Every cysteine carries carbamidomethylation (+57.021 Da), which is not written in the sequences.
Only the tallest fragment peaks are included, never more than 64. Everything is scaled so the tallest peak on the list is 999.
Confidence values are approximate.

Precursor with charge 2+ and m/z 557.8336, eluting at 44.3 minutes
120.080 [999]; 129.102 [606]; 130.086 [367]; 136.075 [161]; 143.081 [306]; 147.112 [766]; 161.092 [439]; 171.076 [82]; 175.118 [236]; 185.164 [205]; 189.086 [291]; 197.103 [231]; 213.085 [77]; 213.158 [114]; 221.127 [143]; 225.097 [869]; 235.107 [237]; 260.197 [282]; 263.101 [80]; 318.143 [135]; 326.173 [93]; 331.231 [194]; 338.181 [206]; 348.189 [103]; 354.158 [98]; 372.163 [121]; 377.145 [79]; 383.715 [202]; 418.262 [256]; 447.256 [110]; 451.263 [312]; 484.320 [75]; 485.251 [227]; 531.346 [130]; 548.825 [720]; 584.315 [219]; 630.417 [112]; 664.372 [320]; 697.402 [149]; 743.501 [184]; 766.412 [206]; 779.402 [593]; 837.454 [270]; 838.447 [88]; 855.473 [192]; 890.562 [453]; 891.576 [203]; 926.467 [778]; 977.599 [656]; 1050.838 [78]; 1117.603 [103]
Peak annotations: Imm-F = 120.080, b(2) = 225.097, y(1) = 147.112, precursor-H2O²⁺ = 548.825, y(9) = 977.599, y(1)-H2O = 129.102, y(8) = 890.562, y(1)-NH3 = 130.086, y(2) = 260.197, b(8)-H2O = 837.454, y(4) = 418.262, internal-SF = 235.107, a(2) = 197.103, b(4) = 485.251, b(5) = 584.315, b(7)-H2O = 766.412, internal-LV-CO = 185.164, b(7)-H2O²⁺ = 383.715, y(3) = 331.231, b(8) = 855.473, y(7) = 743.501, b(6) = 697.402, y(5) = 531.346, b(3) = 372.163, internal-LV = 213.158, y(6) = 630.417, internal-SFLV = 447.256, internal-SFL = 348.189, b(3)-H2O = 354.158
Possible sequences:
#1 HSFLVLSALK | 0.99
Calculated mass: 1113.6546 Da; Error: -1.8 ppm; Cleavages seen: 9 of 9; Protein match: Serine/threonine-protein phosphatase 4 regulatory subunit 3-like central domain-containing protein (smk-1, H2KYN6); Protein's organism: Caenorhabditis elegans; Order not fixed by the main ion series: none

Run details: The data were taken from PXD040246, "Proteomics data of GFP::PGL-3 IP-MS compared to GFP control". Sample origin: Caenorhabditis elegans. Sample conditions: material: embryos; treatment: heat stress (26 °C); extract: GFP-Trap immunoprecipitation. Peptides were produced with trypsin as the protease. The instrument was Orbitrap Exploris 480, and the fragmentation method was HCD.